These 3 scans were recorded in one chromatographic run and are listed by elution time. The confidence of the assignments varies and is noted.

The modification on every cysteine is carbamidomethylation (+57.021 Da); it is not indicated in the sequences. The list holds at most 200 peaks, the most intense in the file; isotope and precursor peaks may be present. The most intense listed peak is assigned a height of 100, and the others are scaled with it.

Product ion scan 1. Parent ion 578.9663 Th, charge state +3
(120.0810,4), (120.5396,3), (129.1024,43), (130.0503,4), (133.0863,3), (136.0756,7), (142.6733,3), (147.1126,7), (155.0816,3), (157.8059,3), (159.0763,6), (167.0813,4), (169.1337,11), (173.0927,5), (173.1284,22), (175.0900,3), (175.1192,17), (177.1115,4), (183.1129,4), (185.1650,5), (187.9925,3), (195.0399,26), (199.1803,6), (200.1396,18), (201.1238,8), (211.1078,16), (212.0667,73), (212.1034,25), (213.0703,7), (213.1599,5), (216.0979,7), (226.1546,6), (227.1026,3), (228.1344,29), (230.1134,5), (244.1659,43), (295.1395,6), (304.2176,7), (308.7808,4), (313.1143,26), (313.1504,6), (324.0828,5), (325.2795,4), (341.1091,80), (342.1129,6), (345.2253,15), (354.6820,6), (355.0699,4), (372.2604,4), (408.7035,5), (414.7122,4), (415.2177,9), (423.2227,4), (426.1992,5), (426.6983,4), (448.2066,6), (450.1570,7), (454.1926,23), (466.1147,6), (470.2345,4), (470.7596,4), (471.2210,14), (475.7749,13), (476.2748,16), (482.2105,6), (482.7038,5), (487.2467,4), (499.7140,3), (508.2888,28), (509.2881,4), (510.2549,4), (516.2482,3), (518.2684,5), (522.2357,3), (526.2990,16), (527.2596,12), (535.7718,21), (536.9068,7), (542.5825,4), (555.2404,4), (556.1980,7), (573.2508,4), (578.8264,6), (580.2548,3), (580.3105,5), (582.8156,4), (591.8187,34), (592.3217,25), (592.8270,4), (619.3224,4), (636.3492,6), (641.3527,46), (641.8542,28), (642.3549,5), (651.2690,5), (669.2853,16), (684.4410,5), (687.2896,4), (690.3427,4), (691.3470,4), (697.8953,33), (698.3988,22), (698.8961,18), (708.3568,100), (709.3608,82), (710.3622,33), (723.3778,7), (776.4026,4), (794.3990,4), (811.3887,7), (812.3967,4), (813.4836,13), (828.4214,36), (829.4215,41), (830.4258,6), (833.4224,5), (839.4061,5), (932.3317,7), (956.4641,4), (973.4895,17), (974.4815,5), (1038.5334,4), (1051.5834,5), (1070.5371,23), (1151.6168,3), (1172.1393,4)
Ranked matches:
  N(-nh3)NELVMTHEGAIAKPK (very low, 35%)
  NN(-nh3)ELVMTHEGAIAKPK (very low, 35%)
Same sequence; the site is what is uncertain.
What each peak is under the best match: 129.1024 is y1-18, 147.1126 is y1, 195.0399 is b2-17, 212.0667 is b2, 213.0703 is b2 iso1, 226.1546 is y2-18, 244.1659 is y2, 313.1143 is a3, 324.0828 is b3-17, 341.1091 is b3, 342.1129 is b3 iso1, 372.2604 is y3, 426.1992 is a4, 454.1926 is b4, 475.7749 is y9^2+, 526.2990 is y10^2+, 582.8156 is y11-18^2+, 591.8187 is y11^2+, 592.3217 is y11^2+ iso1, 592.8270 is y11^2+ iso2, 641.3527 is y12^2+, 641.8542 is y12^2+ iso1, 642.3549 is y12^2+ iso2, 684.4410 is y7, 697.8953 is y13^2+, 698.3988 is y13^2+ iso1, 698.8961 is y13^2+ iso2, 813.4836 is y8, 1051.5834 is y10

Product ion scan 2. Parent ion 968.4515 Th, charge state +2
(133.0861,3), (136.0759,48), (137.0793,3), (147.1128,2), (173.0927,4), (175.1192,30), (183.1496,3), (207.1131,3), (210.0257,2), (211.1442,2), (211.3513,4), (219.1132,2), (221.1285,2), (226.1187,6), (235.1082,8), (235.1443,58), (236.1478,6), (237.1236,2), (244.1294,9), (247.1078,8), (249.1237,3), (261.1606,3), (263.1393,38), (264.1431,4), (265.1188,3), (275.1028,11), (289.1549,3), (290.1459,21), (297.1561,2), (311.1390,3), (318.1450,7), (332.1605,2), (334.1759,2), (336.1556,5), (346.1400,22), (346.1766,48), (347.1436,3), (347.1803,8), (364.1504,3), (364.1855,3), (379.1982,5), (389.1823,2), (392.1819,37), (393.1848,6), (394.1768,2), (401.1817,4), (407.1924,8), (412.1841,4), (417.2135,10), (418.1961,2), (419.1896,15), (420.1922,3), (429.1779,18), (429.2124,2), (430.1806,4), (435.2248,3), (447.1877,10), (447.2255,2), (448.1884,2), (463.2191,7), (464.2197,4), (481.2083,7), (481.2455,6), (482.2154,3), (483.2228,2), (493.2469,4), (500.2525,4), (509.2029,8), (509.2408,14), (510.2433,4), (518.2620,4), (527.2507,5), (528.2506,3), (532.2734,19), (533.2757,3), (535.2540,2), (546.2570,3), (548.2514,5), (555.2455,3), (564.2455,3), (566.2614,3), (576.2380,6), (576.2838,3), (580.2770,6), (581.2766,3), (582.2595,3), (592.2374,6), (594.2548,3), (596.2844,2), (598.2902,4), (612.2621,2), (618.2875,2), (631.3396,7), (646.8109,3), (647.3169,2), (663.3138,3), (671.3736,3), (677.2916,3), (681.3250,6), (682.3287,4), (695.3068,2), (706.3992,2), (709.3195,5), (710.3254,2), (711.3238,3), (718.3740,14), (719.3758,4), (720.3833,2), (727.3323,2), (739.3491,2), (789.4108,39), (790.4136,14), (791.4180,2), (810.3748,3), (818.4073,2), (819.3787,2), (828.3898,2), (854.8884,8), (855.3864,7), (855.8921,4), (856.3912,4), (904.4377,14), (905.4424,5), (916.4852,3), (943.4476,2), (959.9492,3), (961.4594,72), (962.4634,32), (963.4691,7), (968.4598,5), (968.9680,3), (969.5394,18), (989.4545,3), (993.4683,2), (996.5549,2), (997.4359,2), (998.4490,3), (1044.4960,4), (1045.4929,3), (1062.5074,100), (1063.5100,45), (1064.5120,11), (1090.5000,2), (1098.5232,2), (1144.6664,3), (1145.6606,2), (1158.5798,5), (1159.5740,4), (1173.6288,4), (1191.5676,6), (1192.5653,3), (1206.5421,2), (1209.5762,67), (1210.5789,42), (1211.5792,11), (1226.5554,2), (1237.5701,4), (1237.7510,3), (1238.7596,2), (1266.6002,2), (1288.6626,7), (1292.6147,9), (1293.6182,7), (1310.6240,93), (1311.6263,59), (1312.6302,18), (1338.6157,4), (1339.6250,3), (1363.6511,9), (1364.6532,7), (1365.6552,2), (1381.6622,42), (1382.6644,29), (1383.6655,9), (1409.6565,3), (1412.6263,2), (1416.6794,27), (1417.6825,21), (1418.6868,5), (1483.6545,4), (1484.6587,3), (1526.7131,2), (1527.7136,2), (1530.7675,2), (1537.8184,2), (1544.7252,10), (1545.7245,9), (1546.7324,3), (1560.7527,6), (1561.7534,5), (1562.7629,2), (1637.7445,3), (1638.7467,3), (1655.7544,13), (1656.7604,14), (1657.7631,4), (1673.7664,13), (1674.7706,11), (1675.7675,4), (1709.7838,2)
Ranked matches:
  YVT(fo)YATFTGDASVLEDR (moderate, 75%)
  YVTYAT(fo)FTGDASVLEDR (very low, 15%)
Same sequence; the site is what is uncertain.
What each peak is under the best match: 136.0759 is immonium Y, 137.0793 is immonium Y iso1, 173.0927 is internal AT, 175.1192 is y1, 207.1131 is internal YA-28, 221.1285 is internal TF-28, 235.1082 is internal YA, 235.1443 is a2, 236.1478 is a2 iso1, 249.1237 is internal TF, 263.1393 is b2, 264.1431 is b2 iso1, 290.1459 is y2, 318.1450 is internal YAT-18, 336.1556 is internal YAT, 346.1400 is internal T(fo)YA-18, 347.1436 is internal T(fo)YA-18 iso1, 364.1504 is internal T(fo)YA, 364.1855 is a3, 392.1819 is b3, 393.1848 is b3 iso1, 401.1817 is y3-18, 407.1924 is internal TFTG, 419.1896 is y3, 420.1922 is y3 iso1, 463.2191 is internal VT(fo)YA, 464.2197 is internal VT(fo)YA iso1, 483.2228 is internal YATF, 527.2507 is a4, 528.2506 is a4 iso1, 532.2734 is y4, 533.2757 is y4 iso1, 555.2455 is b4, 596.2844 is y11-18^2+, 631.3396 is y5, 646.8109 is y12-18^2+, 647.3169 is y12-18^2+ iso1, 709.3195 is b6-18, 710.3254 is b6-18 iso1, 718.3740 is y6, 719.3758 is y6 iso1, 720.3833 is y6 iso2, 727.3323 is b6, 789.4108 is y7, 790.4136 is y7 iso1, 791.4180 is y7 iso2, 828.3898 is y15-18^2+, 904.4377 is y8, 905.4424 is y8 iso1, 943.4476 is y9-18, 959.9492 is parent-17^2+, 961.4594 is y9, 962.4634 is y9 iso1, 963.4691 is y9 iso2, 968.4598 is parent^2+, 968.9680 is parent^2+ iso1, 1044.4960 is y10-18, 1045.4929 is y10-18 iso1, 1062.5074 is y10, 1063.5100 is y10 iso1, 1064.5120 is y10 iso2, 1191.5676 is y11-18, 1192.5653 is y11-18 iso1, 1209.5762 is y11, 1210.5789 is y11 iso1, 1211.5792 is y11 iso2, 1292.6147 is y12-18, 1293.6182 is y12-18 iso1, 1310.6240 is y12, 1311.6263 is y12 iso1, 1312.6302 is y12 iso2, 1363.6511 is y13-18, 1364.6532 is y13-18 iso1, 1365.6552 is y13-18 iso2, 1381.6622 is y13, 1382.6644 is y13 iso1, 1383.6655 is y13 iso2, 1526.7131 is y14-18, 1527.7136 is y14-18 iso1, 1544.7252 is y14, 1545.7245 is y14 iso1, 1546.7324 is y14 iso2, 1655.7544 is y15-18, 1656.7604 is y15-18 iso1, 1657.7631 is y15-18 iso2, 1673.7664 is y15, 1674.7706 is y15 iso1, 1675.7675 is y15 iso2

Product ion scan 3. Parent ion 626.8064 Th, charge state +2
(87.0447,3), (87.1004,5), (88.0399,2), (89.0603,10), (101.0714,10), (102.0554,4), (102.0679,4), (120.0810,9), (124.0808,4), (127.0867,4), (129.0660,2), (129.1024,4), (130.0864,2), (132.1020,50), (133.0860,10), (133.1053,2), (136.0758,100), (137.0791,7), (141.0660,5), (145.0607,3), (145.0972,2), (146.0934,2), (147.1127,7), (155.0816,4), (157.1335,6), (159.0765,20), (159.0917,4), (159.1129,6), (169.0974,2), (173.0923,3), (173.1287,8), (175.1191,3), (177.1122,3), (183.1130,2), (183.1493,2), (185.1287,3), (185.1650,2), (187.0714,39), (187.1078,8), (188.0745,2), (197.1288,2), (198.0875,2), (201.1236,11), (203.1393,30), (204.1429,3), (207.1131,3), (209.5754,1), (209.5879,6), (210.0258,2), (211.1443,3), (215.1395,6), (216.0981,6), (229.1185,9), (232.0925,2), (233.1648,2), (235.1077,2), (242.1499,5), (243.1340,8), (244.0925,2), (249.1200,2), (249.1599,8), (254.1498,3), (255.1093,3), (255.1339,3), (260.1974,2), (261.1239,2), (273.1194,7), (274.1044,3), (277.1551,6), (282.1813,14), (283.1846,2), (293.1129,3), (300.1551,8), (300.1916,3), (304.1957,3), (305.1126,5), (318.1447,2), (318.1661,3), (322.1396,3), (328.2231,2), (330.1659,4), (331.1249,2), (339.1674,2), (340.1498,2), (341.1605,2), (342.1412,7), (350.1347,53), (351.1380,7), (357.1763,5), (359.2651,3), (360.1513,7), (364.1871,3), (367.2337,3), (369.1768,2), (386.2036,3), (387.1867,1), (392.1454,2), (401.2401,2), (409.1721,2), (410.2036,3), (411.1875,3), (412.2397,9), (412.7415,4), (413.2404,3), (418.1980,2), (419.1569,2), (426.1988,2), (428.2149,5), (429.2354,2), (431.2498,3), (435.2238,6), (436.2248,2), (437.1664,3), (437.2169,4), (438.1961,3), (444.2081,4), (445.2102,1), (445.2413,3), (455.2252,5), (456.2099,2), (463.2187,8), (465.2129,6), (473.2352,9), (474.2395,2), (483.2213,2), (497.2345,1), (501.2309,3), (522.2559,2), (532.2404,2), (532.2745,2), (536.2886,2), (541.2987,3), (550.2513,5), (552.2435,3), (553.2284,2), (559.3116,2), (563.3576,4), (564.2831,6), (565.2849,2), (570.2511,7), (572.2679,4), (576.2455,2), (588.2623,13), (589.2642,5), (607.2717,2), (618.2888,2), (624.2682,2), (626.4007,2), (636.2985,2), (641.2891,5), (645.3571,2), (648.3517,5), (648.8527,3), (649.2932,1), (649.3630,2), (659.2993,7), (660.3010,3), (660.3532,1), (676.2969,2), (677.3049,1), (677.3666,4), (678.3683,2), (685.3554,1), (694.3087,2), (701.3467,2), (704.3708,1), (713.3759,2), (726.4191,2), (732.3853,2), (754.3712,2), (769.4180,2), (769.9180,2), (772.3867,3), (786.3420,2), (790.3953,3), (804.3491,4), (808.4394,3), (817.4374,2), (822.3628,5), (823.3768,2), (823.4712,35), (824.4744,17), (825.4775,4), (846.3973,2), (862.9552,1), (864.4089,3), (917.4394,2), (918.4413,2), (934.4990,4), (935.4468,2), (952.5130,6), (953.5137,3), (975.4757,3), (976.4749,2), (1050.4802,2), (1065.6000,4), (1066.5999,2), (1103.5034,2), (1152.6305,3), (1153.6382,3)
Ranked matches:
  GEYLSGSQLDAL (very high, 99%)
What each peak is: 88.0399 is immonium D, 101.0714 is immonium Q, 102.0554 is immonium E, 132.1020 is y1, 133.1053 is y1 iso1, 136.0758 is immonium Y, 137.0791 is immonium Y iso1, 145.0607 is internal SG, 159.0765 is a2, 173.1287 is internal LS-28, 183.1130 is internal LS-18, 185.1287 is y2-18, 187.0714 is b2, 188.0745 is b2 iso1, 198.0875 is internal SQ-18, 201.1236 is internal LS, 203.1393 is y2, 204.1429 is y2 iso1, 216.0981 is internal SQ, 229.1185 is internal LD, 232.0925 is internal SGS, 242.1499 is internal QL, 249.1599 is internal YL-28, 255.1093 is internal GSQ-18, 273.1194 is internal GSQ, 277.1551 is internal YL, 293.1129 is internal EY, 300.1551 is y3-18, 318.1661 is y3, 322.1396 is a3, 350.1347 is b3, 351.1380 is b3 iso1, 357.1763 is internal QLD, 360.1513 is internal SGSQ, 364.1871 is internal YLS, 386.2036 is internal GSQL, 413.2404 is y4-18, 428.2149 is internal QLDA, 431.2498 is y4, 435.2238 is a4, 436.2248 is a4 iso1, 444.2081 is internal SQLD, 445.2102 is internal SQLD iso1, 463.2187 is b4, 522.2559 is a5, 532.2404 is b5-18, 541.2987 is y5-18, 550.2513 is b5, 559.3116 is y5, 607.2717 is b6, 618.2888 is parent-17^2+, 676.2969 is b7-18, 677.3049 is b7-18 iso1, 685.3554 is y7-18, 694.3087 is b7, 772.3867 is y8-18, 790.3953 is y8, 804.3491 is b8-18, 822.3628 is b8, 917.4394 is b9-18, 918.4413 is b9-18 iso1, 935.4468 is b9, 1050.4802 is b10, 1103.5034 is b11-18

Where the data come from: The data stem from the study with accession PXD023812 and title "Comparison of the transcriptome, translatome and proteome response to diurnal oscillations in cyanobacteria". The sample was obtained from Synechocystis sp. PCC 6803 substr. GT-I. Sample details: strain: PCC 6803 substrain GT-I; material: cells; medium: BG-11; setting: turbidostat photobioreactor, artificial day-night light regime, 7% CO2. Proteolysis: trypsin. Instrument: Q Exactive HF (fragmentation by HCD).